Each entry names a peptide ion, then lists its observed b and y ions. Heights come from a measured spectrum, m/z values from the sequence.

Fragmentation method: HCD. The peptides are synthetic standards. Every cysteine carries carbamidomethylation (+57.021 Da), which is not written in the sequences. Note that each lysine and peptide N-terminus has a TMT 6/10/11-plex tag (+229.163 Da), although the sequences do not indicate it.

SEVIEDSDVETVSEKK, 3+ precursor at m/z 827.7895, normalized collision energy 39
317.2022		280 b1
367.2704		290 y2^2
376.2757		689 y1
431.7917		60 y3^2
446.2448		999 b2
475.3078		280 y4^2
524.8420		180 y5^2
545.3132		989 b3
575.3658		350 y6^2
639.8871		190 y7^2
658.3973		789 b4
689.4213		450 y8^2
733.5336		270 y2
787.4399		390 b5
790.4508		360 y10^2
847.9643		70 y11^2
862.5762		180 y3
902.4669		669 b6
912.4856		170 y12^2
949.6083		589 y4
969.0276		100 y13^2
989.4989		120 b7
1018.5618		60 y14^2
1048.6766		150 y5
1053.5464		40 b15^2
1104.5258		749 b8
1149.7244		140 y6
1203.5942		80 b9
1278.7670		120 y7
1332.6368		110 b10
1433.6844		40 b11

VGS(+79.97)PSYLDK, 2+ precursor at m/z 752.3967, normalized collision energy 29
329.2386		280 b1
376.2757		869 y1
386.2601		150 b2
491.3027		150 y2
553.2584		100 b3
604.3867		140 y3
767.4501		110 y4
854.4821		30 y5
900.4066		20 b6
951.5349		999 y6
1013.4906		20 b7
1128.5176		90 b8
1175.5547		30 y8

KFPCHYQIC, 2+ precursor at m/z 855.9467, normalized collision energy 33
179.0485		180 y1
292.1326		100 y2
420.1911		20 y3
496.2936		90 b4^2
564.8231		589 b5^2
587.4281		160 b1
646.3547		480 b6^2
710.3840		999 b7^2
720.3134		40 y5
734.4965		150 b2
766.9260		290 b8^2
977.3968		40 y7
991.5800		50 b4
1128.6388		60 b5
1291.7021		30 b6

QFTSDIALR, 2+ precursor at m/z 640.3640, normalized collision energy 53
175.1190		999 y1
288.2030		80 y2
358.2288		789 b1
359.2401		180 y3
472.3242		230 y4
505.2972		230 b2
606.3448		80 b3
693.3769		40 b4
808.4039		230 b5

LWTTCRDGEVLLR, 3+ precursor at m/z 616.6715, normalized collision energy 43
175.1190		999 y1
288.2030		120 y2
343.2543		470 b1
401.2871		110 y3
500.3555		160 y4
529.3336		240 b2
581.7975		40 b7^2
610.3082		30 b8^2
629.3981		80 y5
630.3813		190 b3
660.3405		40 y11^2
674.8295		340 b9^2
686.4196		320 y6
731.4290		80 b4
801.4465		120 y7

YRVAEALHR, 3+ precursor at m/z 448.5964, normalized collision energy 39
156.5926		20 y2^2
175.1190		999 y1
213.1346		20 y3^2
248.6532		20 y4^2
275.1710		210 b2^2
312.1779		140 y2
313.1745		20 y5^2
324.7052		20 b3^2
360.2237		30 b4^2
393.2336		100 b1
398.2272		20 y7^2
424.7450		290 b5^2
425.2619		170 y3
460.2636		340 b6^2
476.2778		30 y8^2
496.2990		250 y4
516.8056		350 b7^2
585.3351		140 b8^2
625.3416		160 y5
696.3787		150 y6
795.4471		80 y7
848.4828		100 b5
919.5199		140 b6
1032.6040		90 b7